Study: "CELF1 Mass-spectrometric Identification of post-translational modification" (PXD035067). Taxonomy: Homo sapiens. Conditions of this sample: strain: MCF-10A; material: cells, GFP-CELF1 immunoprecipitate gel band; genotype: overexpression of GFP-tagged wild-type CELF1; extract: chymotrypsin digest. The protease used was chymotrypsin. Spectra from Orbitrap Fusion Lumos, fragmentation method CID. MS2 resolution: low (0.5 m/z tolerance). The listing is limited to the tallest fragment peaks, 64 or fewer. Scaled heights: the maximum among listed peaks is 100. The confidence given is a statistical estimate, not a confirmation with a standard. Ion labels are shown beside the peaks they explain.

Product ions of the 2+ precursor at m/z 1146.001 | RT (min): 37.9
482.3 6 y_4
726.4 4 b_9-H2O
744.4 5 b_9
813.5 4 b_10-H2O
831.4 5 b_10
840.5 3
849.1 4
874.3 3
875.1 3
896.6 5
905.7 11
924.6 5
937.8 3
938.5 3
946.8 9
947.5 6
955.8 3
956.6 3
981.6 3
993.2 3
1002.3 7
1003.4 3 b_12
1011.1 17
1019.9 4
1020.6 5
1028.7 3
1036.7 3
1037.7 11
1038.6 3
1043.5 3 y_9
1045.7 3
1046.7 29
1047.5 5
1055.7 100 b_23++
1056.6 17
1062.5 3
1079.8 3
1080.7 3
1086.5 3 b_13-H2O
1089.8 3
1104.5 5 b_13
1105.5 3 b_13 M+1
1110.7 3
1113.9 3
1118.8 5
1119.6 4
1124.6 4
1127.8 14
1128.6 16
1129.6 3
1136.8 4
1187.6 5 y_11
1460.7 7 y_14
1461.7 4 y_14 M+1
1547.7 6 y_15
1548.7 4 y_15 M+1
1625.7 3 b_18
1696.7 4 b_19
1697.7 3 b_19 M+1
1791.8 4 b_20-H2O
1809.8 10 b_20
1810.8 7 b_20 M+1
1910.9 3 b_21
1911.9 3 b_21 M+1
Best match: N(deam)GGLGSSGLSN(deam)GTGSTM(ox)EALTQAY
Assignment confidence: favoured, 80%
Close rivals: another sequence or form (outside chance, 20%)